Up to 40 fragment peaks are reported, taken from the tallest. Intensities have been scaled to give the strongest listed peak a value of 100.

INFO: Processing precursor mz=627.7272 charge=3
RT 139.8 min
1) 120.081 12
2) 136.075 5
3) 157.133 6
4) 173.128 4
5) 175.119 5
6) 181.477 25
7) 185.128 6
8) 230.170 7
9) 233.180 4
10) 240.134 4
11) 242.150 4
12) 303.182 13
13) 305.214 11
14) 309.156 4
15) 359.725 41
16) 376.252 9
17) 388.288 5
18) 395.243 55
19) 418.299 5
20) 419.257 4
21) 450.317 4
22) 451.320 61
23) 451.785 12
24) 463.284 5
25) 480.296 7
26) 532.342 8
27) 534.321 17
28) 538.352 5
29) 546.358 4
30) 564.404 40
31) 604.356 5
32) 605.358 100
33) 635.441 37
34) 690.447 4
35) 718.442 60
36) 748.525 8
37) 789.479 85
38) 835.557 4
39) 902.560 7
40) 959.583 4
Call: [TMTpro]-ASAALALGSSLALK[TMTpro] (99%)
Theoretical neutral mass: 1880.1592 Da | Bond coverage: 13 of 13 | Cleavage: one end was not made by the enzyme | Order not fixed by the main ion series: none
Interpreted peaks: int AL-CO at 157.133, int AL at 185.128, int ALG at 242.150, intact tag at 305.214, b1 at 376.252, y1 at 451.320, b2 at 463.284, b3 at 534.321, y2 at 564.404, b4 at 605.358, y3 at 635.441, a5 at 690.447, b5 at 718.442, y4 at 748.525, b6 at 789.479, y5 at 835.557, b7 at 902.560, b8 at 959.583

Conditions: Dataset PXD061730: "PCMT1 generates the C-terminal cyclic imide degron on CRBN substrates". The study covers Homo sapiens and Mus musculus. Sample conditions: run type: fraction series; material: hippocampus; tmt channels: wild type and Crbn knockout mice (4 each); fraction: 14. Protein digestion was performed with trypsin. Mass spectrometer Orbitrap Eclipse, fragmentation HCD.